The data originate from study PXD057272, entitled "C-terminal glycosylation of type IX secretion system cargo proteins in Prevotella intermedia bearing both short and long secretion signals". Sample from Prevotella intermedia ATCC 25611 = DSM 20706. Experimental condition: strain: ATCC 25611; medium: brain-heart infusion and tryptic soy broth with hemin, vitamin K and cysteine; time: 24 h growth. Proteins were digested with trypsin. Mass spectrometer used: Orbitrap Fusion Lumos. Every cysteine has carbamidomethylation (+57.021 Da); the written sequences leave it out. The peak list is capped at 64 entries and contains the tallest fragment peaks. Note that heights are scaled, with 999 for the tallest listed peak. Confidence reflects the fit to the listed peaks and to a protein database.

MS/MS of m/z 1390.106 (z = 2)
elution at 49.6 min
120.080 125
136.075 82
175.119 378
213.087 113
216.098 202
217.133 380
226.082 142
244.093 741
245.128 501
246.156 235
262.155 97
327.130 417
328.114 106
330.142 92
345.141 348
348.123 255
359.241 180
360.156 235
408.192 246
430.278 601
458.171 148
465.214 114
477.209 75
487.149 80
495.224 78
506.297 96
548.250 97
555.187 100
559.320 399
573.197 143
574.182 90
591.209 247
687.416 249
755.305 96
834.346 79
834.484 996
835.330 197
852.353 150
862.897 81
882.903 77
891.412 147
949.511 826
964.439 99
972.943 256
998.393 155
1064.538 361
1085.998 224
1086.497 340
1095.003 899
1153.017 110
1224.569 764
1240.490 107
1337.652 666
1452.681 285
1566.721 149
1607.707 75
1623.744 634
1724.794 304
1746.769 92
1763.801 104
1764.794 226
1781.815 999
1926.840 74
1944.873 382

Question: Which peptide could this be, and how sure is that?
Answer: NETMDPFYGTGNDICDDFKEALAR
Estimated probability: 99%
Could also be: none

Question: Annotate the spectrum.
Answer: 175.119 y1, 246.156 y2, 359.241 y3, 430.278 y4, 559.320 y5, 687.416 y6, 834.484 y7, 949.511 y8, 1064.538 y9, 1224.569 y10, 1337.652 y11, 1452.681 y12, 1566.721 y13, 1623.744 y14, 1724.794 y15, 862.897 y15^2, 1781.815 y16, 891.412 y16^2, 1944.873 y17, 972.943 y17^2, 1095.003 y19^2, 244.093 b2, 345.141 b3, 591.209 b5, 835.330 b7, 998.393 b8, 1763.801 y16-18, 1764.794 y16-17, 882.903 y16-17^2, 1085.998 y19-18^2, 1086.497 y19-17^2, 226.082 b2-18, 327.130 b3-18, 328.114 b3-17, 458.171 b4-18, 573.197 b5-18, 574.182 b5-17, 216.098 a2, 213.087 int(DP), 217.133 int(PF-28), 245.128 int(PF), 330.142 int(GTGN), 348.123 int(TMD), 360.156 int(DPF), 408.192 int(PFY), 465.214 int(PFYG), 120.080 immonium F, 136.075 immonium Y